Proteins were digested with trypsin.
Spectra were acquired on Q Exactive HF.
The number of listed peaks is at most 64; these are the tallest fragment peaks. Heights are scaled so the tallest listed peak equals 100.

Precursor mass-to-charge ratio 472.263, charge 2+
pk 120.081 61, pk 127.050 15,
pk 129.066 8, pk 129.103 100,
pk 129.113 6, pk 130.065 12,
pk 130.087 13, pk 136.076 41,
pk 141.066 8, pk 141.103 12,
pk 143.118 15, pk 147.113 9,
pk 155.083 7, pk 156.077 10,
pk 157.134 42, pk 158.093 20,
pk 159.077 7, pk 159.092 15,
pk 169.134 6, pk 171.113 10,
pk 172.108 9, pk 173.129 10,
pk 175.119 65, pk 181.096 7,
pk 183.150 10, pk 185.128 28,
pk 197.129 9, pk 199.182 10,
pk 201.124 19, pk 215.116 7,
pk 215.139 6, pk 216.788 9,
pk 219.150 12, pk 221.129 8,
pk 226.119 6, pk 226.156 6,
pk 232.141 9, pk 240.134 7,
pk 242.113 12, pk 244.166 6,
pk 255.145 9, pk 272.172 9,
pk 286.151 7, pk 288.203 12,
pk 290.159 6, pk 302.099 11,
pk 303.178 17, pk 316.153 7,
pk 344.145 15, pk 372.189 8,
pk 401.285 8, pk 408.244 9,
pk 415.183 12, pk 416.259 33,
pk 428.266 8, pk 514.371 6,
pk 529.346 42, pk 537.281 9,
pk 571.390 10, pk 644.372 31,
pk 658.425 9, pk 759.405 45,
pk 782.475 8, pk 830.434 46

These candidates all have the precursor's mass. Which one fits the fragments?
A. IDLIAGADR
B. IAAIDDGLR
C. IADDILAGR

Option C: IADDILAGR.

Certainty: 0.99
Labelled peaks: y1 175.119; y2 232.141; y3 303.178; y4 416.259; y5 529.346; y6 644.372; y7 759.405; y8 830.434; b2 185.128; b4 415.183; y1-NH3 158.093; y2-NH3 215.116; y3-NH3 286.151; a2 157.134; int. ADD 302.099; int. DDI 344.145; R immonium 129.113